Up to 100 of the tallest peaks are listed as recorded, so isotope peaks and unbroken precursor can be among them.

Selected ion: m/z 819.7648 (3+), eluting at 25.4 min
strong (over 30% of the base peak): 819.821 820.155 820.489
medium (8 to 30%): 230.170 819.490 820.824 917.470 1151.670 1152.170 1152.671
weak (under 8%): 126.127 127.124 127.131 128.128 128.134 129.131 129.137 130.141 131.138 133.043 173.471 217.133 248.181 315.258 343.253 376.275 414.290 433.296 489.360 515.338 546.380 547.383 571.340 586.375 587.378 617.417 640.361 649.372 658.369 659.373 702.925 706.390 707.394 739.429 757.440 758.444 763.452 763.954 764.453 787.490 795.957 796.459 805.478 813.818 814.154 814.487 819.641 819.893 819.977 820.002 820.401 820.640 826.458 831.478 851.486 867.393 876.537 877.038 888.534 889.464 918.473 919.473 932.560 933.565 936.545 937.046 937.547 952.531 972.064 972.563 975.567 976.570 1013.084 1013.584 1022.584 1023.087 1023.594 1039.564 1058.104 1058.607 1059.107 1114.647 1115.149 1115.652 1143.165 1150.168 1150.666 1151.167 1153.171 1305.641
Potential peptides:
  [+229.1629]-AAAAGSVC[+57.0215]PFSGLSTSM[+15.9949]AGLK[+229.1629]: 0.99
Molecular formula: C100[13C]8H179N25[15N]2O33S2
Theoretical neutral mass: 2456.2809 Da
Precursor error: -3.4 ppm
Explained intensity: 22%
Bonds covered: 12 of 20
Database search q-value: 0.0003
Labelled peaks:
reporter ion: 126.13
reporter ion: 127.12
reporter ion: 127.13
reporter ion: 128.13
reporter ion: 128.13
reporter ion: 129.13
reporter ion: 129.14
reporter ion: 130.14
reporter ion: 131.14
Imm-C(cam): 133.04
cleaved tag: 230.17
y1+: 376.28
y2+: 489.36
y3+: 546.38
y3+ M+1: 547.38
b5+: 571.34
y4+: 617.42
b6-H2O+: 640.36
b6+: 658.37
b6+ M+1: 659.37
b7-H2O+: 739.43
b7+: 757.44
b7+ M+1: 758.44
y6-CH4SO+: 787.49
y6+: 851.49
y7-CH4SO+: 888.53
b8+: 917.47
b8+ M+1: 918.47
b8+ M+2: 919.47
y7+: 952.53
y8-CH4SO+: 975.57
y8-CH4SO+ M+1: 976.57
y8+: 1039.56
b12+: 1305.64
Probable second peptide in the scan: [+229.1629]-LATAPLAGEK[+229.1629]DLLGSEGK[+229.1629]/3 at m/z 819.82, with b2+ 414.29, y2+ 433.30, b3+ 515.34, b4+ 586.38, y4+ 649.37, y5+ 706.39, y7+ 932.56

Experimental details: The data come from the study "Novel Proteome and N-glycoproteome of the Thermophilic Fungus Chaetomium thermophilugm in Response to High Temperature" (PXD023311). The sample was sourced from Thermochaetoides thermophila. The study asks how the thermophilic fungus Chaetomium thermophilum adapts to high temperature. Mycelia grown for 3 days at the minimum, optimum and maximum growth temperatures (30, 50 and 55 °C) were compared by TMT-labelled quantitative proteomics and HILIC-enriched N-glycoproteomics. Experimental condition: strain: CGMCC 3.17990; material: mycelium; medium: CCM medium; time: 3 days growth; temperature: 30, 50 and 55 °C mixed in one TMT set; fraction: 6. The digest was prepared with trypsin. Instrument: Q Exactive Plus, HCD.